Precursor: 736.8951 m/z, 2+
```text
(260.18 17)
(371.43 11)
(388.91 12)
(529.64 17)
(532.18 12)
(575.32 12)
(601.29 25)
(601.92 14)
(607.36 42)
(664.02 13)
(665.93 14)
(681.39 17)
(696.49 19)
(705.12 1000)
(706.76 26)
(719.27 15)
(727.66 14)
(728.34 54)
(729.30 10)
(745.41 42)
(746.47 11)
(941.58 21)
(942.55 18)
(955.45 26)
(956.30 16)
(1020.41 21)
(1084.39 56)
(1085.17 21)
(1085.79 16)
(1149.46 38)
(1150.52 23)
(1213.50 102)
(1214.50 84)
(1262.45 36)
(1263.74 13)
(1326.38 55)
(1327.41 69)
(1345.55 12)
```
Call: AAEM[+15.9949]LGRPIEELK
P(correct): 0.99
Not ruled out: none in contention
PTMs: oxidation on M4
Theoretical neutral mass: 1471.7705 Da
Precursor error: +3.5 ppm
Explained intensity: 25%
Backbone bonds with an ion: 7 of 12
Species: Trichococcus patagoniensis
Identified fragments: y2 at 260.18; y8 at 941.58; y10 2+ at 601.29; b7 at 745.41; b9 at 955.45; b10 at 1084.39; b11 at 1213.50; b11 2+ at 607.36; b12 at 1326.38; b7 13C at 746.47; b9 13C at 956.30; b11 13C at 1214.50

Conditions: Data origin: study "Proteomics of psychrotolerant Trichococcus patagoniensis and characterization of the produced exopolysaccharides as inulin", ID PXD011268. The sample originates from Trichococcus patagoniensis. Protease for the digest: trypsin. Instrument: LTQ Orbitrap; fragmentation: CID. Fragment masses are of low resolution, good to about 0.5 m/z.